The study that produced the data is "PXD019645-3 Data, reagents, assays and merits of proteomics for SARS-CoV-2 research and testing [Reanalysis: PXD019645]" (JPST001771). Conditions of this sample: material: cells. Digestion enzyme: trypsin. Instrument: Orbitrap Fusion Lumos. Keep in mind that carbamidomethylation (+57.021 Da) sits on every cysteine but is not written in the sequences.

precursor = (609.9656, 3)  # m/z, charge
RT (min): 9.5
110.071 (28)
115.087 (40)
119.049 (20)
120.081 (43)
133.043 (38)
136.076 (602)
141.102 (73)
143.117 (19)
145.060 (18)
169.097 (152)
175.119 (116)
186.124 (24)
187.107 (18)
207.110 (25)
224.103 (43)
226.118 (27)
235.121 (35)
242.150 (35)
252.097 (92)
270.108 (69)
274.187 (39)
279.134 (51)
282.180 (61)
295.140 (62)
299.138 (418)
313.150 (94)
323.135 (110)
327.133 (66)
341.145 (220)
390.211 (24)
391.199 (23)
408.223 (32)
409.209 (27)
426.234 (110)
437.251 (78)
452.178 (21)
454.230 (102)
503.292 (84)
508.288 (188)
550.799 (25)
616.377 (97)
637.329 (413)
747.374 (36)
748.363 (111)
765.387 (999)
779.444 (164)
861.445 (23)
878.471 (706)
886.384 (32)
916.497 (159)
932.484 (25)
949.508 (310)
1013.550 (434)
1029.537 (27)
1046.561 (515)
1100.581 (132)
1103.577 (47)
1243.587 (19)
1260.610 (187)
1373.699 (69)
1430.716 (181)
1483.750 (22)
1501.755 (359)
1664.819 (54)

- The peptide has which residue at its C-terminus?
  Arginine [R].

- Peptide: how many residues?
  The peptide is 15 residues long.

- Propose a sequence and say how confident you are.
  YYAGLCSPHYILNTR 0.99

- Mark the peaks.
  110.07 imm H
133.04 imm C(cam)
136.08 imm Y
175.12 y1
242.15 internal AGL
299.14 a2
327.13 b2
390.21 y3
503.29 y4
550.80 y9++
616.38 y5
779.44 y6
916.50 y7
1013.55 y8
1100.58 y9
1243.59 y10-NH3
1260.61 y10
1373.70 y11
1430.72 y12
1483.75 y13-H2O
1501.76 y13
1664.82 y14

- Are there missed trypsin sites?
  Zero.